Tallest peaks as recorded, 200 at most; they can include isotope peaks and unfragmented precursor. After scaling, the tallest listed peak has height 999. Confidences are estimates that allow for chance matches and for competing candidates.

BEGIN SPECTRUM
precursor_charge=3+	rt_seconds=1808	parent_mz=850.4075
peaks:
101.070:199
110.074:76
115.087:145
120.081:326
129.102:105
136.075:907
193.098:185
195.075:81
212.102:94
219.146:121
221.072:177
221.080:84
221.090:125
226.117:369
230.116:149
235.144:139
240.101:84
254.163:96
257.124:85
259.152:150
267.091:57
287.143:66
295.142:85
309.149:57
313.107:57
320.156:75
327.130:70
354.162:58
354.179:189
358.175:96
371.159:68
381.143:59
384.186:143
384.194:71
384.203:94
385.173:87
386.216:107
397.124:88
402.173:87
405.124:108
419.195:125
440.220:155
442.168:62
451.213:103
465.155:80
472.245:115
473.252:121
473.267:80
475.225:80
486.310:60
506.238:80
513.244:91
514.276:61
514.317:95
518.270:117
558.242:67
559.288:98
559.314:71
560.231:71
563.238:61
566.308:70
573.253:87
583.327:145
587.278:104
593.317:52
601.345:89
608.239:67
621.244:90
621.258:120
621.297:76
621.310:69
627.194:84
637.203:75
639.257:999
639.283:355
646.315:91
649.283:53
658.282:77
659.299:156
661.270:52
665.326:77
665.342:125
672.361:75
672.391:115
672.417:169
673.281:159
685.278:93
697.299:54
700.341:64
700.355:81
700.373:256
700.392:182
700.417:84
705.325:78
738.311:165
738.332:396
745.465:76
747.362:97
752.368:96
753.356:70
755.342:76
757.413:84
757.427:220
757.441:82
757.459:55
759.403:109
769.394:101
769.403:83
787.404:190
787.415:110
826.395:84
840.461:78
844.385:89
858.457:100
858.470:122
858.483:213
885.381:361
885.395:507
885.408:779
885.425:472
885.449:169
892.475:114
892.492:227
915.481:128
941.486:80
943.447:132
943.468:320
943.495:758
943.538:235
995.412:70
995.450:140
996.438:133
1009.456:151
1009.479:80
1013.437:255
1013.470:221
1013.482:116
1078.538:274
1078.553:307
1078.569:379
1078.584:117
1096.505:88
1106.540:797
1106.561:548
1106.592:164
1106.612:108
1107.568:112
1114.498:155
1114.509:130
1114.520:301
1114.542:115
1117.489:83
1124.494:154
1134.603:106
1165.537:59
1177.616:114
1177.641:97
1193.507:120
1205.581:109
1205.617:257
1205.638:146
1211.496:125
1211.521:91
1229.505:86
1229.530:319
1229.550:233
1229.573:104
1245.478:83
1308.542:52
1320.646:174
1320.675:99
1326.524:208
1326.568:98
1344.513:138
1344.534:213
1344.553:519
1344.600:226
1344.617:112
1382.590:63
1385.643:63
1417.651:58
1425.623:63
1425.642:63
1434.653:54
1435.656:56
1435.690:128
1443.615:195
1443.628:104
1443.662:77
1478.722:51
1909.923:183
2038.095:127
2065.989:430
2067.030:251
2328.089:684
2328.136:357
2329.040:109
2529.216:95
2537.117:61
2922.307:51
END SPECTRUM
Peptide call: GEPRFISVGYVDDTQFVRFDSD (0.99)
Modified residues: none
Monoisotopic mass: 2548.1870 Da
Intensity explained: 30%
Cleavages seen: 14 of 21
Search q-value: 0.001
Neutral mass: 2548.201 Da
Order not shown by the fragments: G1-R4, F5-I6, V8-G9, F19-D20, S21-D22
Peak assignments: y2 221.080, y5 639.283, y6 738.332, y7 885.408, y8 1013.470, y9 1114.520, y10 1229.550, y11 1344.553, y12 1443.628, b4 440.220, b6 700.373, b7 787.415, b9 943.495, b9(2+) 472.245, b10 1106.561, b11 1205.638, b12 1320.646, b13 1435.690, b18 2067.030, y4-H2O 465.155, y5-H2O 621.258, y8-H2O 995.450, y8-NH3 996.438, y9-H2O 1096.505, y10-H2O 1211.521, y11-H2O 1326.568, y12-H2O 1425.623, b4-NH3(2+) 212.102, b7-H2O 769.394, b13-H2O 1417.651, a10 1078.569, a11 1177.641, parent-H2O(3+) 844.385, int RFDS 506.238, int VRFD 518.270, int PRFIS 601.345, int PRFISV 700.417, Imm-Q 101.070, Imm-F 120.081, Imm-Y 136.075, b10 13C 1107.568

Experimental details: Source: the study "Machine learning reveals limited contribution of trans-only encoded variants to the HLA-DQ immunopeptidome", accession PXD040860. Taxon: Homo sapiens. Recorded for this sample: run type: fraction series; strain: IHW09061; material: HLA-homozygous B lymphoblastoid cells; medium: RPMI with 15% fetal bovine serum and sodium pyruvate; extract: HLA-DQ-bound peptides (SPVL3 antibody affinity eluate); fraction: RP-HPLC fraction 24. There was no protease digestion in this experiment. Mass spectrometer: TripleTOF 5600.